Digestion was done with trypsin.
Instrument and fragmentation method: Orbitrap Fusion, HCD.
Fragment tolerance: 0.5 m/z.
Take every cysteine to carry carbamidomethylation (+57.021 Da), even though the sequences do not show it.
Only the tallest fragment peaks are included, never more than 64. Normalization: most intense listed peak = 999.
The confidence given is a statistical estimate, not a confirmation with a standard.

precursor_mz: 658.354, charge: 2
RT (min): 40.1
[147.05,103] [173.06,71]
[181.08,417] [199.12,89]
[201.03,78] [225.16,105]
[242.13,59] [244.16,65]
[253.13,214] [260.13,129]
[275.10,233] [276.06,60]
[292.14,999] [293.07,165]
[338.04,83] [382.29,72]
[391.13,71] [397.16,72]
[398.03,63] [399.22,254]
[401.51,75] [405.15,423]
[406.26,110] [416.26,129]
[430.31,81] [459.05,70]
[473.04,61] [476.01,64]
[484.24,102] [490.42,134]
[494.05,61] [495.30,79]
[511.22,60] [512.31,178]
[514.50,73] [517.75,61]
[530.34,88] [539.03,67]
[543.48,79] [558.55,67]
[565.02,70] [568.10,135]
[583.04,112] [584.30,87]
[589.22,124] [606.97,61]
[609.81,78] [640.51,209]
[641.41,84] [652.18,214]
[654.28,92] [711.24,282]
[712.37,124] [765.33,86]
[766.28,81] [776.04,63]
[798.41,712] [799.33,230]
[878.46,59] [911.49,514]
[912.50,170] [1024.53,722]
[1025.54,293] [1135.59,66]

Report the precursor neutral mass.
The expression (m/z − 1.00728) × 2 evaluates to 1314.693 Da.

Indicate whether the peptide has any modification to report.
None to report.

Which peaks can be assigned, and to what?
y1: 147.05
y3: 405.15
y6: 712.37
y9: 1024.53
b2: 292.14
b8: 911.49
y10-NH3: 1135.59
b2-NH3: 275.10
y3 isotope: 406.26
b8 isotope: 912.50
y9 isotope: 1025.54

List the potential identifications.
YQALKVHAEEK
Conf.: 95%
Other contenders: none close